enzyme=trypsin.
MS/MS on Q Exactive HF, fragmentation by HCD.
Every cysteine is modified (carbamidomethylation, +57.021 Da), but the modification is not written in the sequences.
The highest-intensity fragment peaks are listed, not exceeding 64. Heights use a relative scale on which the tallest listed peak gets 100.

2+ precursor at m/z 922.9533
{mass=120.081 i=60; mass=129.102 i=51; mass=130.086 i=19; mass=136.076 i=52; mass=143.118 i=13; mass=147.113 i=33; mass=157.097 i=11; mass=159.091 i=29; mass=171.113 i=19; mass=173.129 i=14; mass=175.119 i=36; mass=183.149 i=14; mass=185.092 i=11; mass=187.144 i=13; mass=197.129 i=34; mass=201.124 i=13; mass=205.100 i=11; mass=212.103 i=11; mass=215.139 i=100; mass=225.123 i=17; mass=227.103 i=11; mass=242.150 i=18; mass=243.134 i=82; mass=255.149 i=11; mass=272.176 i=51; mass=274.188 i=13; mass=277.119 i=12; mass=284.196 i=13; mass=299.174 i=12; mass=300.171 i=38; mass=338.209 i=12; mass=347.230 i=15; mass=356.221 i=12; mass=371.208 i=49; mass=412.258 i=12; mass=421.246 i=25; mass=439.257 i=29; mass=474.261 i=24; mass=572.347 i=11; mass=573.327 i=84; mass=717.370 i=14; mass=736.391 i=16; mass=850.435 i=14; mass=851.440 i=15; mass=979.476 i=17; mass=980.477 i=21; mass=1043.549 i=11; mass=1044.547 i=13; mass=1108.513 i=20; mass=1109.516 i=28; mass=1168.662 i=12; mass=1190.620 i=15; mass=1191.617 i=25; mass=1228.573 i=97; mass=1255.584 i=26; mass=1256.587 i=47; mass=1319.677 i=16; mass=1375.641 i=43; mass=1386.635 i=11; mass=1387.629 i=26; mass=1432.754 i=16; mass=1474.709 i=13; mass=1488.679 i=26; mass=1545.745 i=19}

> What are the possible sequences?
1) WIAVFPNGNEGWAEVR: 0.99

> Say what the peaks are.
120.08 imm(F) | 159.09 imm(W) | 175.12 y1 | 272.18 a2 | 274.19 y2 | 284.20 int(IAV) | 300.17 b2 | 371.21 b3 | 717.37 y6 | 1228.57 y11 | 1375.64 y12 | 1474.71 y13 | 1545.75 y14
Probably mixed in: ELLTMFEENYPESLK/2 at m/z 921.94, with 147.11 y1 | 243.13 b2 | 347.23 y3 | 356.22 b3 | 573.33 y5 | 736.39 y6 | 850.44 y7 | 979.48 y8 | 1108.51 y9 | 1255.58 y10 | 1386.64 y11